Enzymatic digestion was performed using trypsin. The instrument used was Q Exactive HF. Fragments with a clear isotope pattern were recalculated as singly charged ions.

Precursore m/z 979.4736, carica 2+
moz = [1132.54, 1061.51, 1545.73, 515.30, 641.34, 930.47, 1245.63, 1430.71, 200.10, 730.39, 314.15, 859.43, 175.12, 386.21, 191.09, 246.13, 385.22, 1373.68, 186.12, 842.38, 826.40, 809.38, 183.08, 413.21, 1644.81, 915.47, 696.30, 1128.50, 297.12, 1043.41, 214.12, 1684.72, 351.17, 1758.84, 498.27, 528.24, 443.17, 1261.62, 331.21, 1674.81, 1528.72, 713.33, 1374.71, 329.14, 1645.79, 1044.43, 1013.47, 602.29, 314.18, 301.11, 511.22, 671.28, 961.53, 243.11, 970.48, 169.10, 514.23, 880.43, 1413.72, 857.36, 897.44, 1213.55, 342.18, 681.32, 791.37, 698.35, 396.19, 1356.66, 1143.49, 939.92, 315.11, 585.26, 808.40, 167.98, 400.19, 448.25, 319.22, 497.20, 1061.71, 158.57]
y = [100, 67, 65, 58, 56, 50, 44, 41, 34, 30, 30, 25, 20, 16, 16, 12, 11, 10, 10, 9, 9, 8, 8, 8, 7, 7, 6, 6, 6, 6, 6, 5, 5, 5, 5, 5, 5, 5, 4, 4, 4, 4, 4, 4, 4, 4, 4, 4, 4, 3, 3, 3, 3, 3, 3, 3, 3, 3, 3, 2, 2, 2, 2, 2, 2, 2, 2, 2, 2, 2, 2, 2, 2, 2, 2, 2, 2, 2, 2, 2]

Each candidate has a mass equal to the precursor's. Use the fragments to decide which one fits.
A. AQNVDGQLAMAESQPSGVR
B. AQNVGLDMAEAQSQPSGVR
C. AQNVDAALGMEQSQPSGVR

AQNVDGQLAMAESQPSGVR, candidate A. Per candidate, the matched b and y ions number 22 for A, 11 for B and 12 for C.

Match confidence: 0.99
Peaks accounted for: 175.12 = y1, 331.21 = y3, 515.30 = y5, 730.39 = y7, 859.43 = y8, 930.47 = y9, 1061.51 = y10, 1132.54 = y11, 1245.63 = y12, 1373.68 = y13, 1430.71 = y14, 1545.73 = y15, 1644.81 = y16, 1758.84 = y17, 200.10 = b2, 314.15 = b3, 413.21 = b4, 528.24 = b5, 585.26 = b6, 713.33 = b7, 826.40 = b8, 897.44 = b9, 314.18 = y3-NH3, 498.27 = y5-NH3, 1356.66 = y13-NH3, 1528.72 = y15-NH3, 183.08 = b2-NH3, 297.12 = b3-NH3, 396.19 = b4-NH3, 511.22 = b5-NH3, 696.30 = b7-NH3, 808.40 = b8-H2O, 809.38 = b8-NH3, 880.43 = b9-NH3, 385.22 = a4, 970.48 = prec-H2O^2, 186.12 = internal NV-CO, 214.12 = internal NV, 243.11 = internal QN, 301.11 = internal DGQ, 329.14 = internal NVD, 342.18 = internal QNV, 400.19 = internal VDGQ